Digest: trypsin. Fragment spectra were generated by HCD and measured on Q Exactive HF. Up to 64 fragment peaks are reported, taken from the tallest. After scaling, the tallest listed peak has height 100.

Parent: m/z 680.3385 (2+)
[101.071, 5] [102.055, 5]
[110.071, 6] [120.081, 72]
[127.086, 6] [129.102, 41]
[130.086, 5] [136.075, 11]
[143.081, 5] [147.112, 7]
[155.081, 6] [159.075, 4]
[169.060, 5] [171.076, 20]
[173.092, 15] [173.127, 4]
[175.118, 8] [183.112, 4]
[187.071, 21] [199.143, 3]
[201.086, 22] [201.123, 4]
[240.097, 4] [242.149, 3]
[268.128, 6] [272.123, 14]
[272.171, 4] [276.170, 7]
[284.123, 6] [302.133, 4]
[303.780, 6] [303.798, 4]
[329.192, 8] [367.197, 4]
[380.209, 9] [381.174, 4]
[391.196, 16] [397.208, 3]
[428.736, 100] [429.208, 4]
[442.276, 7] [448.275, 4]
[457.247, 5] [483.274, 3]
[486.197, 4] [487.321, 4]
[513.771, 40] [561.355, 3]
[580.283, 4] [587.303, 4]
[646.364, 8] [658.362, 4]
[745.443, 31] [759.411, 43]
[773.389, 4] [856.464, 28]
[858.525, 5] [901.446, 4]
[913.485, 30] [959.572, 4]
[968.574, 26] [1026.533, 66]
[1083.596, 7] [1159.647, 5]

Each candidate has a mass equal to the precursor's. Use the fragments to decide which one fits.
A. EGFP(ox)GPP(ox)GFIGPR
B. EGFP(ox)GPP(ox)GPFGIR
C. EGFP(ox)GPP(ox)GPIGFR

(A)
Matched fragment ions of the b and y series: 15 for A, 12 for B and 12 for C.

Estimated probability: 90%
Fragment assignments:
| m/z | ion |
|---|---|
| 428.736 | y8++ |
| 120.081 | immonium F |
| 1026.533 | y10 |
| 759.411 | y7 |
| 513.771 | y10++ |
| 913.485 | y9 |
| 856.464 | y8 |
| 187.071 | b2 |
| 171.076 | int(P(ox)G) |
| 380.209 | y7++ |
| 175.118 | y1 |
| 646.364 | y6 |
| 329.192 | y3 |
| 442.276 | y4 |
| 268.128 | int(P(ox)GP) |
| 155.081 | int(GP) |
| 127.086 | int(GP-CO) |
| 169.060 | b2-H2O |
| 143.081 | int(P(ox)G-CO) |
| 457.247 | y9++ |
| 102.055 | a1 |
| 381.174 | int(P(ox)GPP(ox)) |
| 159.075 | a2 |
| 587.303 | y11++ |
| 486.197 | b5-H2O |
| 272.171 | y2 |